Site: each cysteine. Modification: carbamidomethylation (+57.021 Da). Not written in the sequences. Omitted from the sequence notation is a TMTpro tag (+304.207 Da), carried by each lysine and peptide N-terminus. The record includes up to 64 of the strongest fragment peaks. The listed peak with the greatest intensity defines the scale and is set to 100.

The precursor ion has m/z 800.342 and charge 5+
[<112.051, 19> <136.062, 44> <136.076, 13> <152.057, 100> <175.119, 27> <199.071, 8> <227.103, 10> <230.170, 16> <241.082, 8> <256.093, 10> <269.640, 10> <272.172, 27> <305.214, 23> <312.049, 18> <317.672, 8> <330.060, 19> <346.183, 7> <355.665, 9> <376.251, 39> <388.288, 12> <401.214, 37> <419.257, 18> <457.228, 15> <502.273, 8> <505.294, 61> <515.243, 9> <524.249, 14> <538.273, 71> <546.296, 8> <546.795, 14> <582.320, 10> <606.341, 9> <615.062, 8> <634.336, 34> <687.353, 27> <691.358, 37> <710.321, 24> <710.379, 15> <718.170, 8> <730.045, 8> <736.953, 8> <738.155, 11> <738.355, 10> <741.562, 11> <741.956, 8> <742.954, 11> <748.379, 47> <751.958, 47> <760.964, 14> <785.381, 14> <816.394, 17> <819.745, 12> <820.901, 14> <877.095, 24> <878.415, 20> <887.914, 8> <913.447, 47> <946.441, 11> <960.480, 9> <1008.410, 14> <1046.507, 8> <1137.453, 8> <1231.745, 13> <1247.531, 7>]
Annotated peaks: 175.119 is y(1)+, 401.214 is y(3)+, 538.273 is y(4)+, 269.640 is y(4)++, 710.321 is y(6)+, 355.665 is y(6)++, 376.251 is b(1)+, 505.294 is b(2)+, 634.336 is b(3)+, 691.358 is b(4)+, 748.379 is b(5)+, 1008.410 is y(10)-H3PO4+, 1137.453 is y(11)-H3PO4+, 785.381 is y(12)-H3PO4++, 820.901 is y(13)-H3PO4++, 878.415 is y(14)-H3PO4++, 946.441 is b(7)-H3PO4+, 1247.531 is b(10)-H3PO4+, 606.341 is a(3)+, 305.214 is cleaved tag
Possible sequences:
1. AEEGGES[Phospho]EGDAS[Phospho]EKDAKEGGS[Phospho]DGDHPER [high, 95%]
Modified residues: phosphorylation on S7, phosphorylation on S12 and phosphorylation on S21
Chemical formula: C134[13C]21H247N38[15N]6O72P3
Matched intensity: 41%
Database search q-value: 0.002
Measured neutral mass: 3996.674 Da

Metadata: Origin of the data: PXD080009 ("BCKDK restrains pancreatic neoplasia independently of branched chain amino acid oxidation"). Sample origin: Mus musculus. Sample conditions: material: pancreas tissue; extract: phosphopeptide enrichment (Fe-NTA). Proteins were cut into peptides with trypsin. Fragmentation by HCD; spectra measured on Orbitrap Fusion Lumos.